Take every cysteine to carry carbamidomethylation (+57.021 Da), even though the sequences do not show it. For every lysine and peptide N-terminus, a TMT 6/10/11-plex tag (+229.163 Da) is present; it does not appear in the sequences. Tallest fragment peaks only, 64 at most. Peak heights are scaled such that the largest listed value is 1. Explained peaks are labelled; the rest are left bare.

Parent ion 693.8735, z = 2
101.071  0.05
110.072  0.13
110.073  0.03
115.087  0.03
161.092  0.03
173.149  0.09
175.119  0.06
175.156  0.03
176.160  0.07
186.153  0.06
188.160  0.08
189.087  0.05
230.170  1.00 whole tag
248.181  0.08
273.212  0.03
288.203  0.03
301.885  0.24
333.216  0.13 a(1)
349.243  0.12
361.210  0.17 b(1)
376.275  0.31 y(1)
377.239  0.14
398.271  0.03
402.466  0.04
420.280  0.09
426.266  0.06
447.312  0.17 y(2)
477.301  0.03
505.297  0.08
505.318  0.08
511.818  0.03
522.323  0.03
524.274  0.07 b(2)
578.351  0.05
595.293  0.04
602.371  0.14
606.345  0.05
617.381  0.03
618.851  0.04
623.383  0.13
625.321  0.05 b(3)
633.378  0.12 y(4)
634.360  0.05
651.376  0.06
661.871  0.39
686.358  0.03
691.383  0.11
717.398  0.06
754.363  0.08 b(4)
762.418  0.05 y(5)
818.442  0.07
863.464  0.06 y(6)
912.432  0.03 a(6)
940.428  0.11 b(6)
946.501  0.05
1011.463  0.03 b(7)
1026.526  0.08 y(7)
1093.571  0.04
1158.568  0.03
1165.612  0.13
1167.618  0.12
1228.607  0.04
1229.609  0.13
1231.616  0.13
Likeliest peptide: MYTEGEAK (confident, 99%)
Error: +4.2 ppm
Explained intensity: 40%
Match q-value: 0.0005
Protein's organism: Mus musculus

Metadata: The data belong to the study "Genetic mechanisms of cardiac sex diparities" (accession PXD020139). The sample under study is from Mus musculus. Sample conditions: material: heart; mixed conditions: sexes and strains or genotypes in one TMT set; fraction: 3. Protease used: trypsin. Run on Q Exactive HF, fragmented with HCD.